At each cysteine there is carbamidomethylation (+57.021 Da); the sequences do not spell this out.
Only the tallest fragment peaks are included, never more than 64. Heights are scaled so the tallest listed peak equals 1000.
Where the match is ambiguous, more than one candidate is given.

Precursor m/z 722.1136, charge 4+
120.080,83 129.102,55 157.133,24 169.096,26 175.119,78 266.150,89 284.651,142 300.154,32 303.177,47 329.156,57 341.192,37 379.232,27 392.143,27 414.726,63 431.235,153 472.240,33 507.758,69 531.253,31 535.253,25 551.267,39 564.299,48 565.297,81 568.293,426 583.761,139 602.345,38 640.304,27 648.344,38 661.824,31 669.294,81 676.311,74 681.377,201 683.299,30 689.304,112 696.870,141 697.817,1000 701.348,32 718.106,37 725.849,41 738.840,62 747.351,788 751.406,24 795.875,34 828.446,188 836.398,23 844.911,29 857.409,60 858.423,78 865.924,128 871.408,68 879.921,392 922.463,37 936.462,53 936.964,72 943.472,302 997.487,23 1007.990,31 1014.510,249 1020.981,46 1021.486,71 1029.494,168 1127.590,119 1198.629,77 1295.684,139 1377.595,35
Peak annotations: 175.119 is y1 | 303.177 is y2 | 431.235 is y3 | 568.293 is y4 | 284.651 is y4^2 | 681.377 is y5 | 341.192 is y5^2 | 828.446 is y6 | 414.726 is y6^2 | 943.472 is y7 | 472.240 is y7^2 | 1014.510 is y8 | 507.758 is y8^2 | 1127.590 is y9 | 564.299 is y9^2 | 1198.629 is y10 | 1295.684 is y11 | 648.344 is y11^2 | 696.870 is y12^2 | 329.156 is b2 | 669.294 is b5 | 583.761 is b9^2 | 640.304 is b10^2 | 697.817 is b11^2 | 747.351 is b12^2 | 795.875 is b13^2 | 879.921 is b15^2 | 936.462 is b16^2 | 1029.494 is b18^2 | 551.267 is y4-NH3 | 997.487 is y8-NH3 | 1377.595 is b11-NH3 | 689.304 is b11-NH3^2 | 738.840 is b12-NH3^2 | 871.408 is b15-NH3^2 | 1020.981 is b18-NH3^2 | 169.096 is int PA | 266.150 is int PPA | 300.154 is int LAD | 379.232 is int PPAL | 565.297 is int PPALAD | 120.080 is immonium F | 936.964 is b16^2+i | 1021.486 is b18-NH3^2+i
Interpretation: (carb)-ERPQDRPEDLDVPPALADFIHQQR
Reliability: 99%
Formula: C124H193N39O41
Monoisotopic mass: 2884.4216 Da
Mass error: +1.3 ppm
Cleavages seen: 17 of 23
Neutral mass: 2884.425 Da
Residues whose order the peaks leave open: E1-R2, P3-D5, R6-D9

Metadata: Organism(s): Homo sapiens. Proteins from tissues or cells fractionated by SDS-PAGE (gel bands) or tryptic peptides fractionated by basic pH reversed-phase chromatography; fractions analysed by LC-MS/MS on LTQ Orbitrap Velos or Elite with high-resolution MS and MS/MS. Conditions of this sample: clinical group: histologically normal; time: fetal; material: testis; extract: basic reversed-phase peptide fractionation; method: basic reversed-phase fractionation, LTQ Orbitrap Elite; fraction: 07. Digested with trypsin. Fragmentation method: HCD.